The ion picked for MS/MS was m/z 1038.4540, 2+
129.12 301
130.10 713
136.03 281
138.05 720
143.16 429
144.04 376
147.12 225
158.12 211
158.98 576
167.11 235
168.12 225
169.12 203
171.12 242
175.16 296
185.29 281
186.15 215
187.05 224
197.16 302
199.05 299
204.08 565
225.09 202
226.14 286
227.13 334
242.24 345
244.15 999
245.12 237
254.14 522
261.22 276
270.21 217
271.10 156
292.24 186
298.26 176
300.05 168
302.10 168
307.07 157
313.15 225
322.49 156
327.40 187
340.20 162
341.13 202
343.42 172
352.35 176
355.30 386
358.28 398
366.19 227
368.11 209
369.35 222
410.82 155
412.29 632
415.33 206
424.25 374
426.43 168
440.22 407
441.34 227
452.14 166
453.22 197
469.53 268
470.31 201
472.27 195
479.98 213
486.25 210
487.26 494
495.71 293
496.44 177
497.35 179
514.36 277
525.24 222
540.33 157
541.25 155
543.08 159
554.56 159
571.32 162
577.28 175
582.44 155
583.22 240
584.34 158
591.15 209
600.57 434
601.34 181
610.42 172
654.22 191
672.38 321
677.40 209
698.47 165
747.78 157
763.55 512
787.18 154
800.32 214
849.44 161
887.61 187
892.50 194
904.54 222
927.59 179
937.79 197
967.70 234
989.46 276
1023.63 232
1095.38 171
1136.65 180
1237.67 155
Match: GIT(ph)WGEDTLMEYLENPK (0.98)
Modifications: phosphorylation on T3; Mass error: -1.2 ppm; Explained intensity: 29%; Residues the ladder does not order: G1-I2, W4-D7
Fragment annotation: y1-H2O at 129.12, immonium Y at 136.03, a2 at 143.16, y1 at 147.12, immonium W at 158.98, b2 at 171.12, y2-H2O at 226.14, y2 at 244.15, b3-H3PO4 at 254.14, y3-H2O at 340.20, b3 at 352.35, y3 at 358.28, b4-H3PO4 at 440.22, y4 at 487.26, b5-H3PO4 at 497.35, b5-H2O at 577.28, y5 at 600.57, y6 at 763.55, y7 at 892.50, y8 at 1023.63, y9 at 1136.65, y10 at 1237.67

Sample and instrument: The sample derives from Mus musculus. Spectrometer: Orbitrap Fusion Lumos. Fragments were measured at unit resolution, so match them within 0.5 m/z.